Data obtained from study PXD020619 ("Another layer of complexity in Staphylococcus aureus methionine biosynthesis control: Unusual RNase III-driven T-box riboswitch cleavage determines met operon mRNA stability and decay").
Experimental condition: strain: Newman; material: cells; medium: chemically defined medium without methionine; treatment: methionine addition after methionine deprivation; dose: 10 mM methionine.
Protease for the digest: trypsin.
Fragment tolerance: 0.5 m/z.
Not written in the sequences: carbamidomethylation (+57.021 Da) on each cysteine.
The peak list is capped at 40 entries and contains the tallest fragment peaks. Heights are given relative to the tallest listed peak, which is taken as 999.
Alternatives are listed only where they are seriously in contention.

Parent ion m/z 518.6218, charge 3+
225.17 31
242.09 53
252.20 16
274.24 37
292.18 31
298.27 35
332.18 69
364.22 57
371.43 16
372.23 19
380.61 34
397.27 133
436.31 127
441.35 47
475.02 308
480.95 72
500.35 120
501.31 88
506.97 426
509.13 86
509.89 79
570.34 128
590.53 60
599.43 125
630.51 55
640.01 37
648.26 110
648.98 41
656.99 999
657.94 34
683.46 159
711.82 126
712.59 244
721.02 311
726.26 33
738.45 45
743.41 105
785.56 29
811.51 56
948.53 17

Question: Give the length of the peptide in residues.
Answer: Number of residues: 12.

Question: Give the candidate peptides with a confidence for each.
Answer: IQDK[Label:13C(6)15N(2)]IHQIEQQR[Label:13C(6)15N(4)], very high, 99%

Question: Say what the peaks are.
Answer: b2-NH3 at 225.17; b2 at 242.09; y6-H2O^2 at 397.27; b7^2 at 436.31; y3 at 441.35; y7^2 at 475.02; y4 at 570.34; y9-H2O^2 at 590.53; y9^2 at 599.43; y10^2 at 656.99; y5 at 683.46; y11^2 at 721.02; b6 at 743.41; y6 at 811.51; y7 at 948.53

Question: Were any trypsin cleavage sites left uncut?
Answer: Count: 0.

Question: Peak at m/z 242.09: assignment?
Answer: At m/z 242.09 the ion is b2, which denotes the first 2 residues (IQ), charge 1+.

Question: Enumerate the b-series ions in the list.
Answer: b2, b6 and b7.

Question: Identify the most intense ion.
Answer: Assignment for m/z 656.99: y10^2, i.e. the last 10 residues (DKIHQIEQQR), charge 2+.